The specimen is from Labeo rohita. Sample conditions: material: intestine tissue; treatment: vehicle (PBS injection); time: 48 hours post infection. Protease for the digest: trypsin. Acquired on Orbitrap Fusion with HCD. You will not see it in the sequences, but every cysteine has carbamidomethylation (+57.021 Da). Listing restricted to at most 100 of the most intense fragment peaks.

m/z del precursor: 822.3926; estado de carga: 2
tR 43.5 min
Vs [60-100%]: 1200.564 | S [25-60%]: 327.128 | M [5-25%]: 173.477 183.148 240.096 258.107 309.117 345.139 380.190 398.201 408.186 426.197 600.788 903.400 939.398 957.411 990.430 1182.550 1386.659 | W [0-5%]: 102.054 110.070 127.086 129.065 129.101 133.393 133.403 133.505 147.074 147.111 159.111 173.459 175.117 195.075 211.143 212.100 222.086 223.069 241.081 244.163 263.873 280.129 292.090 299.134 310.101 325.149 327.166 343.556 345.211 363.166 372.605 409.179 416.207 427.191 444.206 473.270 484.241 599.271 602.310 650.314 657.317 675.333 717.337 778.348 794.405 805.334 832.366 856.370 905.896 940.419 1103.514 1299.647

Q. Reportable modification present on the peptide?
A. No.

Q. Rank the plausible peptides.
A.
  EQSVPLSADDEQTPK (prob. 0.99)

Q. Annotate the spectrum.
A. 102.05: a1; 129.10: y1-H2O; 147.11: y1; 183.15: int. PL-CO; 211.14: int. PL; 240.10: b2-H2O; 241.08: b2-NH3; 244.16: y2; 258.11: b2; 327.13: b3-H2O; 327.17: int. QTP; 345.14: b3; 345.21: y3; 426.20: b4-H2O; 444.21: b4; 473.27: y4; 600.79: y11++; 602.31: y5; 650.31: y12++; 717.34: y6; 794.41: b8-H2O; 832.37: y7; 903.40: y8; 990.43: y9; 1103.51: y10; 1182.55: y11-H2O; 1200.56: y11; 1386.66: y13

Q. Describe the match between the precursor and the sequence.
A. The calculated value is m/z 822.3916, and the resulting error is +1.2 ppm.